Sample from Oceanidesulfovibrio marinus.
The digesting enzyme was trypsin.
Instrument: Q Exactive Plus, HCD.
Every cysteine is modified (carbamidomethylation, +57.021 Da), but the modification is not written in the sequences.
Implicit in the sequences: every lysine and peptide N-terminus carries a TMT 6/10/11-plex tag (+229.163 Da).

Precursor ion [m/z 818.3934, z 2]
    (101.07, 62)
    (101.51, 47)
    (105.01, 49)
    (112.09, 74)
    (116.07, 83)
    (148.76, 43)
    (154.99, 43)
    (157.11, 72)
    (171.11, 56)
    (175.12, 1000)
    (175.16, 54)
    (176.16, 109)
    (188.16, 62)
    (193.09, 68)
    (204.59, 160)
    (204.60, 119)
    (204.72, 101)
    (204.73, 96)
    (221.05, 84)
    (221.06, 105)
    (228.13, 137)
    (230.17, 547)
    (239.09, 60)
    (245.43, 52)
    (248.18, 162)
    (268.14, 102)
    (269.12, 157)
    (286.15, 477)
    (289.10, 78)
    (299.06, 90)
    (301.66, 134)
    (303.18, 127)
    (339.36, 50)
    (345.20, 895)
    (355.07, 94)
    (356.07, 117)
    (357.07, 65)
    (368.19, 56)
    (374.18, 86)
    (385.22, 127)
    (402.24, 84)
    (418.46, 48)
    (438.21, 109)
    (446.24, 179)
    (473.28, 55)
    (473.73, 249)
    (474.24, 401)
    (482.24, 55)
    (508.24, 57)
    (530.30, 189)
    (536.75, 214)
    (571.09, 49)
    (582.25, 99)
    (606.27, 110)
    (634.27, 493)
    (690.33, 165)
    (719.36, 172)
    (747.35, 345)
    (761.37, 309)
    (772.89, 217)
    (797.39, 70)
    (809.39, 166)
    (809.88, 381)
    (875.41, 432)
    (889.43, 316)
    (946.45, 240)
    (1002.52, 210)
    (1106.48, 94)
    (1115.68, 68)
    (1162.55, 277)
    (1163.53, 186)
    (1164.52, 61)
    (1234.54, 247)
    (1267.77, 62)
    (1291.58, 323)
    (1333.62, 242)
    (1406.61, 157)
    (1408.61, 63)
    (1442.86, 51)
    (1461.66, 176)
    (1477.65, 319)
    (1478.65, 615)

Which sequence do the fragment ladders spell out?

For precursor m/z 818.3934 and charge 2+: neutral mass 1634.772 Da.

With water plus a proton (19.018) as the starting point, the y ladder from the C-terminus reads:
y1 175.12: +156.10 = R
y2 303.18: +128.06 = Q
y3 402.24: +99.06 = V
y4 473.28: +71.04 = A
y5 530.30: +57.02 = G
y6 690.33: +160.03 = C(+57.02)
y7 761.37: +71.04 = A
y8 889.43: +128.06 = Q
y9 1002.52: +113.09 = L/I
y10 1162.55: +160.03 = C(+57.02)
y11 1291.58: +129.03 = E
From the final y ion to the whole peptide (MH+): 344.20 = D with the terminal +229.16

The b series is read from the N-terminus and starts from a proton (1.007):
b1 345.20: +344.19 = D with the terminal +229.16
b2 474.24: +129.04 = E
b3 634.27: +160.03 = C(+57.02)
b4 747.35: +113.08 = L/I
b5 875.41: +128.06 = Q
b6 946.45: +71.04 = A
b7 1106.48: +160.03 = C(+57.02)
b 1234.54: +128.06 = tentatively Q, or A + G, order unknown
b 1333.62: +99.08 = V
Remainder from the last b ion to MH+ minus water: 284.15 = tentatively Q + R, order unknown

Matched to DECIQACGAVQR, 1634.771 Da calc. The steps do not tell L from I, so the letters chosen there are not shown by the ladders.

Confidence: 0.99
What each peak is:
immonium Q: 101.07
immonium R-NH3: 112.09
y1-H2O: 157.11
int(AV): 171.11
y1: 175.12
int(VQ): 228.13
tag ion: 230.17
y2-NH3: 286.15
int(ACG): 289.10
y2: 303.18
b1: 345.20
y3-NH3: 385.22
y3: 402.24
a2: 446.24
y4: 473.28
b2: 474.24
y5: 530.30
a3: 606.27
b3: 634.27
y6: 690.33
a4: 719.36
b4: 747.35
y7: 761.37
precursor-H2O²⁺: 809.39
precursor-NH3²⁺: 809.88
b5: 875.41
y8: 889.43
b6: 946.45
y9: 1002.52
b7: 1106.48
y10: 1162.55
b9: 1234.54
y11: 1291.58
b10: 1333.62
b11: 1461.66